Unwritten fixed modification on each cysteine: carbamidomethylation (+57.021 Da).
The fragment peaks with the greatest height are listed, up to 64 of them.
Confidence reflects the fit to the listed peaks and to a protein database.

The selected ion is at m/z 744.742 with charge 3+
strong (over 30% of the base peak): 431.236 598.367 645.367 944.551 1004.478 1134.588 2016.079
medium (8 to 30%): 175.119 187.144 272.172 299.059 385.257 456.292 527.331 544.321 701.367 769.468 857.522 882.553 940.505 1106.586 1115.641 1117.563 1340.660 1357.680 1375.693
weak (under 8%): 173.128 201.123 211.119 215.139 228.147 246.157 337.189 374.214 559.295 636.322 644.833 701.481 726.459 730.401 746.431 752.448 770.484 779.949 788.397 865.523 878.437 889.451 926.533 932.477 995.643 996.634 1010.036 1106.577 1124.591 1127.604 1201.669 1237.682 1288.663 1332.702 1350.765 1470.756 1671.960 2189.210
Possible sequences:
#1 ARPATGFSTDLK(carb)SLVTLGQAR, 90%
Modifications: carbamylation on K12
Calculated mass: 2231.2022 Da
Explained intensity: 58%
Cleavages seen: 14 of 20
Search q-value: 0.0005
Precursor neutral mass: 2231.204 Da
Stretches of unproven order: A1-R2, P3-F7, L14-V15
Peak assignments: y1 +R (175.119) | y2 +A (246.157) | y3 +Q (374.214) | y4 +G (431.236) | y5 +L (544.321) | y6 +T (645.367) | y8 +LV (857.522) | y9 +S (944.551) | y10 +K(carb) (1115.641) | b2 +AR (228.147) | b7 (701.367) | b8 +S (788.397) | b9 +T (889.451) | b10 +D (1004.478) | b11 +L (1117.563) | b12 +K(carb) (1288.663) | b12^2 (644.833) | b13 +S (1375.693) | y9-H2O (926.533) | b2-NH3 (211.119) | b12-NH3^2 (636.322) | b13-H2O (1357.680) | b14-H2O (1470.756) | int SL-CO (173.128) | int TL-CO (187.144) | int SL (201.123) | int TL (215.139)

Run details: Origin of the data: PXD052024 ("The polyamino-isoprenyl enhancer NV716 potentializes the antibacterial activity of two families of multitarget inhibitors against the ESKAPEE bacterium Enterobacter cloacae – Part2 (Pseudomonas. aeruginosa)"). The sample under study is from Pseudomonas aeruginosa BWHPSA046. Sample conditions: strain: PAO1; material: total cell lysate; extract: streptavidin enrichment of desthiobiotin-clicked proteins. Protease: trypsin. The data come from Q Exactive Plus. These are deconvoluted peaks, so an ion of higher charge, the precursor included, can appear at its 1+ m/z.